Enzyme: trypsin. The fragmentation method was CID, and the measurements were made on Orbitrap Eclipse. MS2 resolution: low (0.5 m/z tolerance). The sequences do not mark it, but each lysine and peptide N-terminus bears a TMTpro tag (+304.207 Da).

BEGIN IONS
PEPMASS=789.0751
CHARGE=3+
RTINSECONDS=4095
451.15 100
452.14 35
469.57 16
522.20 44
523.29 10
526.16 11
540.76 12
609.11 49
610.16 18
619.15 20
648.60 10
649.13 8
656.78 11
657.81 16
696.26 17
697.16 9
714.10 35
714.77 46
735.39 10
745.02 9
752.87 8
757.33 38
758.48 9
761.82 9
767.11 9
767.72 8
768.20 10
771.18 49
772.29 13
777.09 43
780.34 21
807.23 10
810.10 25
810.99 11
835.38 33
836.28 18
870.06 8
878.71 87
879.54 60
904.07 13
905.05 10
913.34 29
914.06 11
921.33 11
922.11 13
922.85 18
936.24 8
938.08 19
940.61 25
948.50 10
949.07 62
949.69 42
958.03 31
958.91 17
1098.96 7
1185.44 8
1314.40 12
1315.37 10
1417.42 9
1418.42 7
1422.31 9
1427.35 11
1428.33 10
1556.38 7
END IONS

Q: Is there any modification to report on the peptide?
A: No.

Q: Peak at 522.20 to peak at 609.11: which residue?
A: Gap of 86.91 observed, consistent with residue mass 87.03 for serine (S).

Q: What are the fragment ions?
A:
451.15: y1+ +K
522.20: y2+ +A
609.11: y3+ +S
696.26: y4+ +S
469.57: y6++ +QN
526.16: y7++ +I
619.15: b3+ +QSV
1185.44: b9+
1314.40: b10+ +E
657.81: b10++
714.77: b11++ +I
835.38: b13++ +QN
878.71: b14++ +S
922.11: b15++ +S
958.03: b16++ +A
921.33: y6-NH3+
807.23: y13-H2O++
540.76: b8-H2O++
648.60: b10-H2O++
913.34: b15-H2O++
452.14: y1+ isotope
523.29: y2+ isotope
610.16: y3+ isotope
697.16: y4+ isotope
1315.37: b10+ isotope

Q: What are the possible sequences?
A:
- QSVDGGSYSEIQNSSAK (99%)

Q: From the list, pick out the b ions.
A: b3, b9, b10, b11, b13, b14, b15 and b16.

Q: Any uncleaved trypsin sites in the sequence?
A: The peptide contains none.

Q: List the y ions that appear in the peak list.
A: y1, y2, y3, y4, y6 and y7.

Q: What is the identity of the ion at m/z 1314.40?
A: Ion: b10+. m/z: 1314.40. Corresponds to the first 10 residues (QSVDGGSYSE), charge 1+.